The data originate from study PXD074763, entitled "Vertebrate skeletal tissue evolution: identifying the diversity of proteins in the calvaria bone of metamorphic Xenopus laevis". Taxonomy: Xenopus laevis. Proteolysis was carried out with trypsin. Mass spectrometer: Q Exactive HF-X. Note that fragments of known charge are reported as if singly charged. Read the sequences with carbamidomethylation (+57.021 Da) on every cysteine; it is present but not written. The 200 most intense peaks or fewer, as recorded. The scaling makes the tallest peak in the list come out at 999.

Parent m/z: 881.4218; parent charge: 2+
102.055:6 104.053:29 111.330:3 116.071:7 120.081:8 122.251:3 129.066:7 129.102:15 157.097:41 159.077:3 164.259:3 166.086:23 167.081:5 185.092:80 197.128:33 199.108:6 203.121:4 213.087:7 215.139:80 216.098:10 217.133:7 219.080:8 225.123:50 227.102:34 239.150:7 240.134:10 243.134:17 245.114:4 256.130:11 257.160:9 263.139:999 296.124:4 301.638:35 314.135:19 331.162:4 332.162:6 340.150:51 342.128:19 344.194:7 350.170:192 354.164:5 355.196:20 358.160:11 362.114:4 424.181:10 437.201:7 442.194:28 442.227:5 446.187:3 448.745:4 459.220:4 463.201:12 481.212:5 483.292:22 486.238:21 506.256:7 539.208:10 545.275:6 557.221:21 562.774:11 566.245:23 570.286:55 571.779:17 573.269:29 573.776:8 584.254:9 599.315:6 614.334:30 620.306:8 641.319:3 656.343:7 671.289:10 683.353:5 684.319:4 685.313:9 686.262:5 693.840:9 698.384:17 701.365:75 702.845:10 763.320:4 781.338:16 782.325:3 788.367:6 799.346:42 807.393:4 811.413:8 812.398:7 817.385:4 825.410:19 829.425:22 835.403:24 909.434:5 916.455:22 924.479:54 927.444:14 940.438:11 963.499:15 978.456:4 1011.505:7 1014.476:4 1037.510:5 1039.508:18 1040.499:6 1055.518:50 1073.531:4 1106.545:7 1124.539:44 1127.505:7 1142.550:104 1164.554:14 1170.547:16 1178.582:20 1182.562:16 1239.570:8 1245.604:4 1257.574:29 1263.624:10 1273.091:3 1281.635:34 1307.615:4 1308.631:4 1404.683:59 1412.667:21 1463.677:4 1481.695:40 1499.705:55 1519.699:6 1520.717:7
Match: EIDPESQKPSAVMSPF
Posterior probability: 99%
PTMs: none
Molecular formula: C77H120N18O27S
Theoretical neutral mass: 1760.8291 Da
Matched intensity: 72%
Bonds covered: 11 of 15
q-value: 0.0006
Protein's organism: Xenopus laevis
Neutral mass: 1760.829 Da
Cleavage: one end was not made by the enzyme
Assigned peaks:
102.055	a1+
104.053	M immonium
120.081	F immonium
157.097	int. PS-CO
159.077	int. SA
166.086	y1+
167.081	int. PS-H2O
185.092	int. PS
199.108	int. PE-CO
213.087	int. DP
215.139	a2+
216.098	int. SQ
219.080	int. MS
225.123	b2-H2O+
227.102	int. PE
243.134	b2+
256.130	int. PSA
257.160	int. QK
263.139	y2+
296.124	int. PES-H2O
314.135	int. PES
332.162	y3-H2O+
340.150	b3-H2O+
342.128	int. DPE
344.194	int. SQK
350.170	y3+
355.196	int. PSAV
358.160	b3+
437.201	b4-H2O+
442.194	int. PESQ
463.201	y4-H2O+
481.212	y4+
486.238	int. PSAVM
566.245	b5-H2O+
570.286	int. PESQK
573.269	int. PSAVMS
584.254	b5+
641.319	b12++
671.289	b6+
693.840	y13-H2O++
702.845	y13++
781.338	b7-H2O+
782.325	b7-NH3+
799.346	b7+
817.385	y8-H2O+
835.403	y8+
909.434	b8-H2O+
927.444	b8+
963.499	y9+
1164.554	b11-H2O+
1178.582	y11+
1182.562	b11+
1263.624	b12-H2O+
1281.635	b12+
1404.683	y13+
1412.667	b13+
1481.695	b14-H2O+
1499.705	b14+
1519.699	y14+